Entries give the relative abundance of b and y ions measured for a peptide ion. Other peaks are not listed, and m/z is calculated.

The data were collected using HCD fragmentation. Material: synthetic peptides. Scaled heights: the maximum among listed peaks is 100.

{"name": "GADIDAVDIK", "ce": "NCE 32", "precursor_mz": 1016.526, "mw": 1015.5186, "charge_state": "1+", "masses": [129.066, 147.113, 244.093, 260.197, 357.177, 375.224, 472.204, 474.292, 543.241, 545.329, 642.309, 660.356, 757.336, 773.440, 870.420, 888.467], "heights": [1, 10, 18, 36, 22, 81, 37, 44, 71, 76, 66, 29, 100, 41, 44, 10], "assignment": ["b2", "y1", "b3", "y2", "b4", "y3", "b5", "y4", "b6", "y5", "b7", "y6", "b8", "y7", "b9", "y8"]}

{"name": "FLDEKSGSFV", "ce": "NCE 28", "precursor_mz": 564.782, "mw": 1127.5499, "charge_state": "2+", "masses": [118.086, 261.160, 265.155, 376.187, 377.193, 496.240, 505.229, 624.335, 633.324, 753.378, 864.410, 868.405, 981.489, 1011.478], "heights": [11, 23, 8, 8, 1, 2, 2, 8, 2, 16, 14, 100, 17, 8], "assignment": ["y1", "b2", "y2", "b3", "y7²⁺", "y5", "b4", "y6", "b5", "y7", "b8", "y8", "y9", "b9"]}

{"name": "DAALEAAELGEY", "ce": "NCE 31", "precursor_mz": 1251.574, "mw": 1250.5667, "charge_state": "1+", "masses": [182.081, 187.071, 258.108, 368.145, 371.193, 481.229, 500.235, 571.272, 610.272, 642.309, 681.309, 771.352, 884.436, 941.457], "heights": [7, 32, 78, 5, 43, 8, 77, 100, 4, 77, 3, 48, 6, 3], "assignment": ["y1", "b2", "b3", "y3", "b4", "y4", "b5", "b6", "y5", "b7", "y6", "b8", "b9", "b10"]}

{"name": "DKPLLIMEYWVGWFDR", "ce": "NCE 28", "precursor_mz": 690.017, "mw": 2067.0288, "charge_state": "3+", "masses": [175.119, 244.129, 290.146, 312.150, 390.195, 437.214, 454.266, 470.762, 567.350, 623.294, 645.334, 680.315, 680.434, 779.383, 811.475, 940.517, 965.463, 1103.581, 1128.526, 1257.569, 1289.660], "heights": [8, 3, 3, 1, 3, 12, 1, 2, 6, 18, 1, 100, 11, 41, 5, 12, 17, 16, 6, 2, 7], "assignment": ["y1", "b2", "y2", "y4²⁺", "y6²⁺", "y3", "b4", "b8²⁺", "b5", "y4", "b10²⁺", "y5", "b6", "y6", "b7", "b8", "y7", "b9", "y8", "y9", "b10"]}

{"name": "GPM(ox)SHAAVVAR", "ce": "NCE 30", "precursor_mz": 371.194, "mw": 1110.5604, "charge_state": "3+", "masses": [155.081, 175.119, 222.650, 246.156, 263.608, 299.126, 334.645, 345.224, 362.217, 389.149, 405.733, 444.293, 479.250, 515.330, 526.208, 527.777, 586.367, 597.245, 668.282, 767.350, 810.458], "heights": [16, 55, 4, 43, 34, 14, 6, 91, 47, 2, 27, 90, 46, 100, 15, 7, 75, 4, 8, 3, 5], "assignment": ["b2", "y1", "y4²⁺", "y2", "b5²⁺", "b6²⁺", "b7²⁺", "y3", "y7²⁺", "b4", "y8²⁺", "y4", "y9²⁺", "y5", "b5", "y10²⁺", "y6", "b6", "b7", "b8", "y8"]}

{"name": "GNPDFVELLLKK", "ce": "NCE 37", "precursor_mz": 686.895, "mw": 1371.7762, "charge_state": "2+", "masses": [147.113, 172.072, 269.124, 275.208, 384.151, 388.292, 421.789, 495.323, 501.376, 531.220, 552.837, 601.363, 614.460, 743.503, 842.571, 872.415, 989.639, 1104.666, 1201.719], "heights": [50, 72, 3, 100, 5, 72, 1, 8, 52, 5, 7, 66, 54, 94, 71, 1, 72, 58, 26], "assignment": ["y1", "b2", "b3", "y2", "b4", "y3", "y7²⁺", "y8²⁺", "y4", "b5", "y9²⁺", "y10²⁺", "y5", "y6", "y7", "b8", "y8", "y9", "y10"]}

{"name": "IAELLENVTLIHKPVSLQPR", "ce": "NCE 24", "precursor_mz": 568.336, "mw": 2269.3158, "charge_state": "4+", "masses": [185.128, 272.172, 314.171, 392.240, 398.737, 400.230, 427.255, 429.935, 462.785, 463.617, 496.640, 513.314, 531.314, 534.654, 540.339, 577.669, 587.856, 600.346, 615.363, 644.398, 653.058, 669.382, 694.922, 696.072, 699.415, 719.751, 744.456, 783.425, 796.468, 801.478, 865.999, 882.493, 922.541, 924.562, 979.083, 1061.621], "heights": [80, 4, 43, 3, 10, 2, 21, 3, 9, 11, 3, 2, 20, 10, 8, 22, 26, 6, 52, 36, 51, 7, 92, 100, 1, 84, 17, 16, 31, 44, 56, 4, 35, 4, 10, 2], "assignment": ["b2", "y2", "b3", "y10³⁺", "y7²⁺", "y3", "b4", "y11³⁺", "y8²⁺", "y12³⁺", "y13³⁺", "y4", "y9²⁺", "y14³⁺", "b5", "y15³⁺", "y10²⁺", "y5", "y16³⁺", "y11²⁺", "y17³⁺", "b6", "y12²⁺", "y18³⁺", "y6", "y19³⁺", "y13²⁺", "b7", "y7", "y14²⁺", "y15²⁺", "b8", "y16²⁺", "y8", "y17²⁺", "y9"]}

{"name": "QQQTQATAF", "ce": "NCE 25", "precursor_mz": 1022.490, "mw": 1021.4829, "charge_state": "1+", "masses": [257.124, 385.183, 486.231, 537.267, 614.289, 638.314, 685.326, 766.373, 786.374, 857.411], "heights": [35, 52, 63, 24, 56, 31, 100, 26, 85, 93], "assignment": ["b2", "b3", "b4", "y5", "b5", "y6", "b6", "y7", "b7", "b8"]}

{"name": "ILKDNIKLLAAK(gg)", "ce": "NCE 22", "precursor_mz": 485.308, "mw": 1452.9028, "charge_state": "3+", "masses": [227.175, 261.156, 315.203, 332.193, 355.270, 379.250, 403.230, 413.263, 469.805, 470.297, 492.814, 516.314, 526.347, 550.327, 561.866, 584.340, 597.384, 614.375, 629.398, 697.424, 825.519], "heights": [38, 89, 4, 35, 6, 3, 19, 8, 24, 63, 5, 13, 32, 11, 34, 6, 94, 100, 10, 32, 16], "assignment": ["b2", "y1", "y5²⁺", "y2", "b3", "y6²⁺", "y3", "b7²⁺", "b8²⁺", "b4", "y8²⁺", "y4", "b9²⁺", "y9²⁺", "b10²⁺", "b5", "b11²⁺", "y10²⁺", "y5", "b6", "b7"]}

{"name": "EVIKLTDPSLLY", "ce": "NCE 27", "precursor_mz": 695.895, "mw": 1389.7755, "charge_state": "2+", "masses": [182.081, 229.118, 295.165, 342.202, 408.249, 448.758, 470.297, 492.274, 548.816, 583.381, 592.334, 605.358, 684.429, 707.361, 799.456, 983.541, 1049.588, 1096.625, 1162.672, 1209.709], "heights": [23, 10, 71, 3, 2, 2, 3, 9, 8, 7, 12, 4, 10, 3, 25, 46, 5, 100, 6, 7], "assignment": ["y1", "b2", "y2", "b3", "y3", "b8²⁺", "b4", "b9²⁺", "b10²⁺", "b5", "y5", "b11²⁺", "b6", "y6", "b7", "b9", "y9", "b10", "y10", "b11"]}

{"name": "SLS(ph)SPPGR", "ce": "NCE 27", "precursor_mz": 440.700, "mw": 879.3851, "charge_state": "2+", "masses": [175.119, 201.123, 213.627, 232.140, 329.193, 368.122, 397.184, 426.246, 513.278, 680.276], "heights": [5, 43, 17, 2, 22, 7, 3, 100, 39, 60], "assignment": ["y1", "b2", "y4²⁺", "y2", "y3", "b3", "y7²⁺", "y4", "y5", "y6"]}

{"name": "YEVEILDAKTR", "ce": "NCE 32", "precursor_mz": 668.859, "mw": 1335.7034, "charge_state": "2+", "masses": [175.119, 276.167, 293.113, 392.182, 404.262, 408.751, 473.272, 475.299, 521.224, 522.806, 587.327, 590.326, 634.308, 703.410, 816.494, 945.536, 1044.605, 1173.647], "heights": [27, 5, 100, 19, 3, 8, 8, 35, 16, 14, 3, 42, 5, 72, 56, 68, 60, 8], "assignment": ["y1", "y2", "b2", "b3", "y3", "y7²⁺", "y8²⁺", "y4", "b4", "y9²⁺", "y10²⁺", "y5", "b5", "y6", "y7", "y8", "y9", "y10"]}

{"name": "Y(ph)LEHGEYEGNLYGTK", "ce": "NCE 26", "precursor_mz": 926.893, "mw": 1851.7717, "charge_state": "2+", "masses": [147.113, 248.160, 305.182, 357.121, 468.245, 581.329, 623.223, 636.732, 680.244, 684.315, 693.274, 748.836, 752.394, 805.378, 809.287, 881.436, 972.350, 1044.500, 1101.392, 1158.414, 1173.542, 1230.564, 1272.457, 1367.623, 1385.541, 1548.604], "heights": [11, 13, 53, 4, 35, 12, 55, 5, 13, 100, 5, 39, 28, 6, 26, 16, 18, 29, 28, 5, 6, 80, 19, 14, 26, 20], "assignment": ["y1", "y2", "y3", "b2", "y4", "y5", "b4", "b10²⁺", "b5", "y12²⁺", "b11²⁺", "y13²⁺", "y7", "y14²⁺", "b6", "y8", "b7", "y9", "b8", "b9", "y10", "y11", "b10", "y12", "b11", "b12"]}

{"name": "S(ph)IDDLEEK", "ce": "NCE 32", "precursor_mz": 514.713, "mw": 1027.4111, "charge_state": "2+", "masses": [147.113, 276.155, 405.198, 518.282, 633.309, 748.336, 861.420], "heights": [14, 20, 10, 19, 22, 100, 11], "assignment": ["y1", "y2", "y3", "y4", "y5", "y6", "y7"]}